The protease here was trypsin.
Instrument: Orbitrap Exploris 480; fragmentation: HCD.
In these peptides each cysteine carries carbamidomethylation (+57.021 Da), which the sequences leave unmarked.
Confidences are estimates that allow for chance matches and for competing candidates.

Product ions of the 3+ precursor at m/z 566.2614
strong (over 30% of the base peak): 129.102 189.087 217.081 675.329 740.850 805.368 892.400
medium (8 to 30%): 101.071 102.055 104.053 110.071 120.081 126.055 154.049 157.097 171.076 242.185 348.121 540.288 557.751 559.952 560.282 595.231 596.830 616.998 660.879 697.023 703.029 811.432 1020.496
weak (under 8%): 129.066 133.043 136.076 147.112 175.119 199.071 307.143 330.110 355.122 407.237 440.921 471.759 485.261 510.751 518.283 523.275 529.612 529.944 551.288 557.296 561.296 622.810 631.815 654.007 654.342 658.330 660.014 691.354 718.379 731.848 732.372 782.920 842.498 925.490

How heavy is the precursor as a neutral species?
1695.762 Da, found by subtracting 1.00728 from the m/z and multiplying the difference by 3.

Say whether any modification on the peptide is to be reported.
No.

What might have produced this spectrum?
SEMSELKSPICQCK
How sure: 99%

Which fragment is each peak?
147.112 y1, 307.143 y2, 595.231 y4, 1020.496 y8, 510.751 y8++, 631.815 y10++, 675.329 y11++, 740.850 y12++, 217.081 b2, 348.121 b3, 805.368 b7, 892.400 b8, 129.102 y1-H2O, 622.810 y10-H2O++, 731.848 y12-H2O++, 199.071 b2-H2O, 330.110 b3-H2O, 189.087 a2, 242.185 int(LK), 101.071 Imm-Q, 102.055 Imm-E, 104.053 Imm-M, 133.043 Imm-C(cam)

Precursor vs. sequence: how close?
The m/z calculates to 566.2616, so the error is -0.4 ppm.

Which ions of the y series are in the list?
y1, y2, y4, y8, y10, y11 and y12.